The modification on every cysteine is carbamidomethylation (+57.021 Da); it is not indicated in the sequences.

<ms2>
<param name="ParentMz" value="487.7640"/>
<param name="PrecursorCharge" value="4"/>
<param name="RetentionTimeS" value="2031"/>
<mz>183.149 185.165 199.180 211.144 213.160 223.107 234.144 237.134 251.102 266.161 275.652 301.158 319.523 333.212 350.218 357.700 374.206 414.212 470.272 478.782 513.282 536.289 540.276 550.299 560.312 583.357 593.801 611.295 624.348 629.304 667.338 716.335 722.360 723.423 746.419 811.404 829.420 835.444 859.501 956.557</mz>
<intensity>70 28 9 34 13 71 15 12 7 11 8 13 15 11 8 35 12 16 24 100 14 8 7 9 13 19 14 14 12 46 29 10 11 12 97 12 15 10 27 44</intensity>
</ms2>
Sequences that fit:
* KHSEFISYPIYLHVSK | 99%
Elemental formula: C93H138N22O24; Calculated mass: 1947.0254 Da; Precursor error: +0.7 ppm; Backbone bonds with an ion: 10 of 15; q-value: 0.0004; Neutral mass: 1947.027 Da; Residues whose order the peaks leave open: K1-H2, S3-F5, I6-S7, S15-K16
Peak labels:
* 183.149 = internal PI-CO
* 211.144 = internal PI
* 223.107 = internal SY-CO
* 234.144 = y2
* 237.134 = internal HV
* 251.102 = internal SY
* 266.161 = b2
* 319.523 = y8^3+
* 333.212 = y3
* 350.218 = internal LHV
* 374.206 = internal YPI
* 414.212 = internal YLH
* 470.272 = y4
* 478.782 = y8^2+
* 513.282 = internal YLHV
* 560.312 = y9^2+
* 583.357 = y5
* 611.295 = b5-H2O
* 624.348 = internal PIYLH
* 629.304 = b5
* 723.423 = internal PIYLHV
* 746.419 = y6
* 811.404 = b7-H2O
* 829.420 = b7
* 859.501 = y7
* 956.557 = y8

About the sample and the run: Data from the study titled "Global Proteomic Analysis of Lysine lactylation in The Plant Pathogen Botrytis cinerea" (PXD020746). Experimental condition: organism: Botrytis cinerea; strain: B05.10; material: mycelium; genotype: wild type; medium: YEPD; extract: anti-lactyllysine enriched tryptic peptides. Cleavage enzyme: trypsin. Which instrument and fragmentation? Q Exactive HF and HCD.